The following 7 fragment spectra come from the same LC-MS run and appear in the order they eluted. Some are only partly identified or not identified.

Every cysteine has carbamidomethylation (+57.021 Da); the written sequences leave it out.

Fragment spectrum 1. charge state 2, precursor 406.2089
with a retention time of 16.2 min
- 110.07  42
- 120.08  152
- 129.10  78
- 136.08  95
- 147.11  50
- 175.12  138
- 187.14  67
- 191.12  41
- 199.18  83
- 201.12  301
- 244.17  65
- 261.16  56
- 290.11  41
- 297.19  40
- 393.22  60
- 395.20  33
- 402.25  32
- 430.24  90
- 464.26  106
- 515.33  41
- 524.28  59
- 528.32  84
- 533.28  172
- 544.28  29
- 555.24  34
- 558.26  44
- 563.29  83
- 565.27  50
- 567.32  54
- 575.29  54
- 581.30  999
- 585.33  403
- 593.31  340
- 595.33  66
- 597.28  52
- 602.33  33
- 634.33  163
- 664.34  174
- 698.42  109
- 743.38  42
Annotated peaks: y1 175.12 | y3 393.22 | y4 464.26 | y5 593.31 | y6 664.34 | y5-18 575.29 | a2 191.12 | F immonium 120.08
Interpretation: FAEAFAR
Assignment confidence: 95%
Formula: C38H54N10O10; Share of listed intensity explained: 23%; Protein match: Serine aminopeptidase S33 domain-containing protein (PPAR00522_LOCUS21020, A0A7S0VNT9); Position in protein: 100-106

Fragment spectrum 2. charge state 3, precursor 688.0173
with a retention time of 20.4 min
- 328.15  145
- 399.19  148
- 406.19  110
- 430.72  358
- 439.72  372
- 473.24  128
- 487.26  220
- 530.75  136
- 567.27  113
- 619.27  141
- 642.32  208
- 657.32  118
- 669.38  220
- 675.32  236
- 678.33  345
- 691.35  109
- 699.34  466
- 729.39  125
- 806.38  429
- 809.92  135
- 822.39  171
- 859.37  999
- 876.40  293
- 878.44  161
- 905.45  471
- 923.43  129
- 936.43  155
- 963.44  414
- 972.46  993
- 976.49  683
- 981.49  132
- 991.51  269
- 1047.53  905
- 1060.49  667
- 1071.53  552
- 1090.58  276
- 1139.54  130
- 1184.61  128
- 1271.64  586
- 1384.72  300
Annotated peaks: nothing assigned
Interpretation: no peptide assigned

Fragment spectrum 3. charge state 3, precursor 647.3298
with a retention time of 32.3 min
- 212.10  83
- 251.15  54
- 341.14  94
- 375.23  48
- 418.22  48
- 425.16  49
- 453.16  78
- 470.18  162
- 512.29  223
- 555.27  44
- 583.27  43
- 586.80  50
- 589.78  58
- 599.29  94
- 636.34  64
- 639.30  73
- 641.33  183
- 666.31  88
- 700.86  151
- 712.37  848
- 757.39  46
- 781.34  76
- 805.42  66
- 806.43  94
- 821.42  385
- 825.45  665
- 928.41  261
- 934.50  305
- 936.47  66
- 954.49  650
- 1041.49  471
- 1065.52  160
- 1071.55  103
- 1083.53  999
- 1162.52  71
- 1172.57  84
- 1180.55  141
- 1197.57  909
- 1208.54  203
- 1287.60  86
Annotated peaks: y6 636.34 | y8 821.42 | y9 934.50 | y10 1071.55 | y11^2+ 586.80 | y13^2+ 700.86 | b12-17 1287.60 | parent-18^3+ 641.33
Interpretation: EAEPILDTHLGQGSVAFR
Assignment confidence: 90%
Formula: C85H134N24O28; Share of listed intensity explained: 16%; Protein match: GED domain-containing protein (PPAR00522_LOCUS9764, A0A7S0UVU4); Position in protein: 62-79

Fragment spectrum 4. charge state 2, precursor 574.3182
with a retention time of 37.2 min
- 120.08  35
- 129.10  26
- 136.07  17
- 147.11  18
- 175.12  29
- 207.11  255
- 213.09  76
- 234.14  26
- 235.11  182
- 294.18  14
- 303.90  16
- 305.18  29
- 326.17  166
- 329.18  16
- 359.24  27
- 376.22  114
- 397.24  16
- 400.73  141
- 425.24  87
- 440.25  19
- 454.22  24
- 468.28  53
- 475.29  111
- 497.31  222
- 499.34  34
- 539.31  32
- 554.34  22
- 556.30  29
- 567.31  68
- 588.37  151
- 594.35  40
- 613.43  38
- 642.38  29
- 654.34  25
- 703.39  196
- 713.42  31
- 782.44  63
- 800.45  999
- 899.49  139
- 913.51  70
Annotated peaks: nothing assigned
Interpretation: no peptide assigned

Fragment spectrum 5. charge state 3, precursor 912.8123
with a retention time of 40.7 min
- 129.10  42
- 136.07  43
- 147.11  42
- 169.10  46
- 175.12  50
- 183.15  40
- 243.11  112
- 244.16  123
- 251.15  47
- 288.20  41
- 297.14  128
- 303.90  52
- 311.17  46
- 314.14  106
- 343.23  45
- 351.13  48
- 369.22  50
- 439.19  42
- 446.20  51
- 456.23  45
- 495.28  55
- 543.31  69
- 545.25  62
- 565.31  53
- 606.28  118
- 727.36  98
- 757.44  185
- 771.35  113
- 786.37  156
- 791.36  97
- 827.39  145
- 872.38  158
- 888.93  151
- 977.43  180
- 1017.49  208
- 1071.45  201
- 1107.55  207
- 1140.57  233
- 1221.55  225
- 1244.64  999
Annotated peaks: nothing assigned
Interpretation: unidentified

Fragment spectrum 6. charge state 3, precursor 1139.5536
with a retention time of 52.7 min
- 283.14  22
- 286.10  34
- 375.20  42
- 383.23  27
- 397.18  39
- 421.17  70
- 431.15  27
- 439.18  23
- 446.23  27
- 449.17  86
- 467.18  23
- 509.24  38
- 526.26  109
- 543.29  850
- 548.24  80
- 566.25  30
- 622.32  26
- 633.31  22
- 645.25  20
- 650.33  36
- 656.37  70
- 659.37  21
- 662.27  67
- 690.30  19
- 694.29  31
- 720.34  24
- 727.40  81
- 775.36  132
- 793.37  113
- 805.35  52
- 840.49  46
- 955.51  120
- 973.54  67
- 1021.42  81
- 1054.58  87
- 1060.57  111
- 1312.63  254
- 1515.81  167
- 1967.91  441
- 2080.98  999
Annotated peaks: nothing assigned
Interpretation: not identified

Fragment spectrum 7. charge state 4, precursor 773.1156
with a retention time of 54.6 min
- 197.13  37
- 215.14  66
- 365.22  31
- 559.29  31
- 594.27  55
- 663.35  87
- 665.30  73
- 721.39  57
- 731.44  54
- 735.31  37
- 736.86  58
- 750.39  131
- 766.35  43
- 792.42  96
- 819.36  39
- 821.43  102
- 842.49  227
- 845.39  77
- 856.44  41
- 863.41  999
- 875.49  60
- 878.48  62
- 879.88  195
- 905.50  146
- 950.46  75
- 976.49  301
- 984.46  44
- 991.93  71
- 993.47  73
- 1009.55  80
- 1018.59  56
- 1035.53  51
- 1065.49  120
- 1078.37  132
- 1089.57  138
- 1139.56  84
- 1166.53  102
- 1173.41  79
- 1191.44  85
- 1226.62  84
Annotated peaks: nothing assigned
Interpretation: unknown

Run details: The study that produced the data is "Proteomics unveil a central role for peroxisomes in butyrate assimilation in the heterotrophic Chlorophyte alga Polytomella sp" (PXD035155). Sampled organism(s): Polytomella sp. SAG 198.80. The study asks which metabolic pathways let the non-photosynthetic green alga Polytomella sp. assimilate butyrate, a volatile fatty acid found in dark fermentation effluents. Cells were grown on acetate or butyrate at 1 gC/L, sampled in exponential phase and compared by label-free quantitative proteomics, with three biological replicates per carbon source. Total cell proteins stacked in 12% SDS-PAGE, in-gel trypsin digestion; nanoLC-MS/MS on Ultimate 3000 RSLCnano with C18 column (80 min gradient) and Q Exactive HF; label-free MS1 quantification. The sample: strain: SAG 198.80; material: cells; medium: HAP medium with acetate (1 gC/L); time: exponential growth phase. Peptides were generated by digestion with trypsin. Instrument for these spectra: Q Exactive HF.